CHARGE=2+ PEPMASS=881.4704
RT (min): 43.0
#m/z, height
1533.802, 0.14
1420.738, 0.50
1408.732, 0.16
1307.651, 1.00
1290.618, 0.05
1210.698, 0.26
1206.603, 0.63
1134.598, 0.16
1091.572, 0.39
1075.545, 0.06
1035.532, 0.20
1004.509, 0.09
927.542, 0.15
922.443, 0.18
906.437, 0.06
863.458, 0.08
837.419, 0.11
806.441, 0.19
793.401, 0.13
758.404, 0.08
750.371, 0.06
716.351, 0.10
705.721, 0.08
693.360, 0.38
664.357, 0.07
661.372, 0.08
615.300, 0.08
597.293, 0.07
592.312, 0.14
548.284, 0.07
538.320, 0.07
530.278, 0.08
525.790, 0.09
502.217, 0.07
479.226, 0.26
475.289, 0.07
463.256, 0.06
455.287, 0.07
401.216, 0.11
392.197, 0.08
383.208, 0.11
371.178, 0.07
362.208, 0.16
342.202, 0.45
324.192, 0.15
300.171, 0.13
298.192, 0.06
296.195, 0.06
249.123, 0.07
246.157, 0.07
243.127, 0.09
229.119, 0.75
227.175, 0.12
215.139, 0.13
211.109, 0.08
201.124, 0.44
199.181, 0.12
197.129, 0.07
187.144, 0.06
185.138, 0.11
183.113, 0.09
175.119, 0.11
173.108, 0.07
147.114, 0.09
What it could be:
#1 EVILTDGDLLTLSNMK | confident
Modified residues: none | Chemical formula: C76H132N18O27S | Monoisotopic mass: 1760.9230 Da | Share of listed intensity explained: 61% | Cleavages seen: 11 of 15 | Neutral mass: 1760.926 Da | Order not fixed by the main ion series: E1-V2, G7-L9, N14-M15
Identified fragments: 147.114: y1, 187.144: internal LT-CO, 197.129: internal LT-H2O, 199.181: internal IL-CO, 201.124: a2, 211.109: b2-H2O, 215.139: internal LT, 227.175: internal IL, 229.119: b2, 324.192: b3-H2O, 342.202: b3, 392.197: y3, 455.287: b4, 479.226: y4, 538.320: b5-H2O, 592.312: y5, 693.360: y6, 758.404: y14-H2O++, 806.441: y7, 1091.572: y10, 1206.603: y11, 1290.618: y12-NH3, 1307.651: y12, 1420.738: y13

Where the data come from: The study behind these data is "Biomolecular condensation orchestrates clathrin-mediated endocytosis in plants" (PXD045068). Source organism: Arabidopsis thaliana. Peptides were produced with trypsin as the protease. MS used: Q Exactive.